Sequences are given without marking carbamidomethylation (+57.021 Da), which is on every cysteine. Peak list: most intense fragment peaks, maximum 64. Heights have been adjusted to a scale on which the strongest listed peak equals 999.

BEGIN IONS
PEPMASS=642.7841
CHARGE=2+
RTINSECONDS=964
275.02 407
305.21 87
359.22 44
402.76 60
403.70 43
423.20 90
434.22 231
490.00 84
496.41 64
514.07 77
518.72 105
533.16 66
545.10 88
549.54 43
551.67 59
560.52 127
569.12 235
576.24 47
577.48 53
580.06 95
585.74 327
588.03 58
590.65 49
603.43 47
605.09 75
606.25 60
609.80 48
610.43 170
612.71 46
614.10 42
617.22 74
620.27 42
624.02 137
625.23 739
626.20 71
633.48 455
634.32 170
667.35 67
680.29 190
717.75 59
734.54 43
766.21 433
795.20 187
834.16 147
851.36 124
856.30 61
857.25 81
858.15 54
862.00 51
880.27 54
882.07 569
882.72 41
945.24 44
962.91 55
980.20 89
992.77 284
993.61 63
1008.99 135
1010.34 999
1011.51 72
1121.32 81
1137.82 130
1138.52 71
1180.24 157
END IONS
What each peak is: {"305.21": "y3 +GTK", "434.22": "y4 +E", "533.16": "y5 +V", "680.29": "y6 +F", "795.20": "y7 +D", "882.07": "y8 +S", "1010.34": "y9 +Q", "585.74": "y10²⁺ +C", "275.02": "b2 +NC", "490.00": "b4 +QS", "605.09": "b5 +D", "851.36": "b7 +FV", "980.20": "b8 +E", "1138.52": "b10 +GT", "588.03": "b5-NH3", "834.16": "b7-NH3", "1121.32": "b10-NH3", "633.48": "precursor-H2O²⁺", "1011.51": "y9 isotope"}
Match: NCQSDFVEGTK (high)
Modifications: only the fixed ones; Monoisotopic mass: 1283.5452 Da; Mass error: +6.6 ppm; Bonds covered: 9 of 10; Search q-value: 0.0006; Protein match: Nucleoid associated protein NdpA (C8U37_10392, A0A2T5IPG1); Taxon: Trichococcus patagoniensis; Precursor neutral mass: 1283.554 Da; Residues whose order the peaks leave open: G9-T10

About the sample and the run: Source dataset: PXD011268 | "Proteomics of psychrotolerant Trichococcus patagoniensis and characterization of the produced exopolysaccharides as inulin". Source species: Trichococcus patagoniensis. Recorded for this sample: strain: DSM 18806T; material: cells; treatment: growth at 0 °C; extract: French press lysate, in-gel tryptic digest; fraction: gel slice c. Digested with trypsin. Fragmentation was carried out by CID, with LTQ Orbitrap as the instrument. Fragment tolerance: 0.5 m/z.